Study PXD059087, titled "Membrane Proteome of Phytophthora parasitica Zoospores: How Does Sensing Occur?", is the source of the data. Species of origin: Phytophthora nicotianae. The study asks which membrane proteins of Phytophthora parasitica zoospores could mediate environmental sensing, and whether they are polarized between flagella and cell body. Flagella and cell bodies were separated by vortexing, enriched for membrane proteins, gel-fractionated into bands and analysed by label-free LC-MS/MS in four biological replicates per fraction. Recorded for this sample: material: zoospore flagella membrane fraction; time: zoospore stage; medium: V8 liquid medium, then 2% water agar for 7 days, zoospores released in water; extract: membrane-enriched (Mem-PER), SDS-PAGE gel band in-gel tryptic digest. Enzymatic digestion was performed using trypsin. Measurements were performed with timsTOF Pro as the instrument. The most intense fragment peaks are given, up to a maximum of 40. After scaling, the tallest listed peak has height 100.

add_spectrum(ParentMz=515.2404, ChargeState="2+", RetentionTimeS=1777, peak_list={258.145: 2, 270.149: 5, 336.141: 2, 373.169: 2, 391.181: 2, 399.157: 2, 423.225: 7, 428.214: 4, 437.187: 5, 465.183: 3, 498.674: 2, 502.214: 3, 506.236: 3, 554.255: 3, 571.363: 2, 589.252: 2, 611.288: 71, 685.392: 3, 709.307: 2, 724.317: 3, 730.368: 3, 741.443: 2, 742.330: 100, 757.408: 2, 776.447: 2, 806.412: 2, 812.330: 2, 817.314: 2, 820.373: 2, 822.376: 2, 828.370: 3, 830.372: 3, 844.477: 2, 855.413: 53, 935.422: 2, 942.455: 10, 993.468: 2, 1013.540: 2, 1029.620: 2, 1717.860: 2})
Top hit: SSLMGMFEK (prob. 99%)
Mods: none
Monoisotopic mass: 1028.4671 Da
Precursor error: -0.8 ppm
Source protein: Rab GDP dissociation inhibitor (AM587_10009401, W2G5Z9)
Location: 147-155
Explained peaks: 258.145 (y2-H2O); 270.149 (b3-H2O); 336.141 (int GMF); 423.225 (y3); 428.214 (y7++); 465.183 (int GMFE); 506.236 (precursor-H2O++); 589.252 (b6-H2O); 611.288 (y5); 724.317 (y6-H2O); 742.330 (y6); 855.413 (y7); 942.455 (y8)